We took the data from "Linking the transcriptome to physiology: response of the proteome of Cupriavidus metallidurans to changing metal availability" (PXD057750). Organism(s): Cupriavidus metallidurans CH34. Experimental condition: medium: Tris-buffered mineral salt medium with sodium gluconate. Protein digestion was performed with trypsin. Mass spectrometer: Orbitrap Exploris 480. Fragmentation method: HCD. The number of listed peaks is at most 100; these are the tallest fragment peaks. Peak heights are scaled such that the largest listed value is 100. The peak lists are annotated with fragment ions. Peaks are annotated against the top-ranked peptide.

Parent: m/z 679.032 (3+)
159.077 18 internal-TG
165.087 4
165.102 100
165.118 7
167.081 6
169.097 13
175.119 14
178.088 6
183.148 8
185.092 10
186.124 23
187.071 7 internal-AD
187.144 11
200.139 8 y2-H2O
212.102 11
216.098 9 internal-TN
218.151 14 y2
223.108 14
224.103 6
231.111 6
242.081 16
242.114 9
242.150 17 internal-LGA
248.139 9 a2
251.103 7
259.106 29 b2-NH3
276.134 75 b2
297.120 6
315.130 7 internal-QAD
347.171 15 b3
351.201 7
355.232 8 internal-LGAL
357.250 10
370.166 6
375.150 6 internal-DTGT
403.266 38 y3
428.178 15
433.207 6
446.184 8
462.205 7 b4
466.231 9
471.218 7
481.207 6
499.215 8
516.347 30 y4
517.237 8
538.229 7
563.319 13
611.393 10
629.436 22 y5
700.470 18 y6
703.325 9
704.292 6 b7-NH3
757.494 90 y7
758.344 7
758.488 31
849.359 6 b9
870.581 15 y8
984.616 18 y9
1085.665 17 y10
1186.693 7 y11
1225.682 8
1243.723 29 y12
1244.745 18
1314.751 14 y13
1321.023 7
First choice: FQADTGTAGTTNLGALLK(+57.02)AK (prob. 90%)
Modified residues: carbamidomethylation on K18; Formula: C88H147N25O30; Calculated monoisotopic mass: 2034.0746 Da; Matched intensity: 53%; Backbone bonds with an ion: 15 of 19; Protein match: 30S ribosomal protein S1 (rpsA, Q1LQG8); Protein positions: 539-558; Species: Cupriavidus metallidurans; Measured neutral mass: 2034.074 Da; Residues whose order the peaks leave open: F1-Q2, T5-T7, A19-K20